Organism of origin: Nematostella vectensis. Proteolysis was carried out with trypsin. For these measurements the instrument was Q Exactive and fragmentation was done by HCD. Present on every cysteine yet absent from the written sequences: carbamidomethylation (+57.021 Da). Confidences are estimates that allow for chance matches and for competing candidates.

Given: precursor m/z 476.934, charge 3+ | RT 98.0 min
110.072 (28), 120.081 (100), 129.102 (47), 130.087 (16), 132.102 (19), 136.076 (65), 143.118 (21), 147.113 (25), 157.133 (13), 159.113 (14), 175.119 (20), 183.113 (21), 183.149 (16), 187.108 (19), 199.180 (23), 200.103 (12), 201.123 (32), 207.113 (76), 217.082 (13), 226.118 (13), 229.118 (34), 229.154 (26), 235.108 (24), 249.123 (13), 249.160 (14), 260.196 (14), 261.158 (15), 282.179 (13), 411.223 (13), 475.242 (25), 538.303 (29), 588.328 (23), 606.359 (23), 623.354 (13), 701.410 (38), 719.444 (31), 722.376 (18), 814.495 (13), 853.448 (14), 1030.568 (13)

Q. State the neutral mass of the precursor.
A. 1427.780 Da, calculated as (m/z − 1.00728) × 3.

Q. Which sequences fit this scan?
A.
* LDAVDTILLYHR (very strong, 99%)

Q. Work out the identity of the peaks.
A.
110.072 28 imm. H
120.081 100 ?
129.102 47 ?
130.087 16 ?
132.102 19 ?
136.076 65 imm. Y
143.118 21 ?
147.113 25 ?
157.133 13 ?
159.113 14 ?
175.119 20 y1
183.113 21 ?
183.149 16 ?
187.108 19 ?
199.180 23 ?
200.103 12 ?
201.123 32 a2
207.113 76 ?
217.082 13 ?
226.118 13 ?
229.118 34 b2
229.154 26 ?
235.108 24 ?
249.123 13 ?
249.160 14 ?
260.196 14 ?
261.158 15 ?
282.179 13 ?
411.223 13 ?
475.242 25 y3
538.303 29 ?
588.328 23 y4
606.359 23 ?
623.354 13 ?
701.410 38 y5
719.444 31 ?
722.376 18 ?
814.495 13 y6
853.448 14 ?
1030.568 13 y8

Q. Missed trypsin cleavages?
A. No missed sites.

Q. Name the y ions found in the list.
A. y1, y3, y4, y5, y6 and y8.

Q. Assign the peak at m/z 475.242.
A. You are looking at y3 at m/z 475.242, which corresponds to the last 3 residues (YHR), charge 1+.

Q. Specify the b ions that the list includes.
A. b2.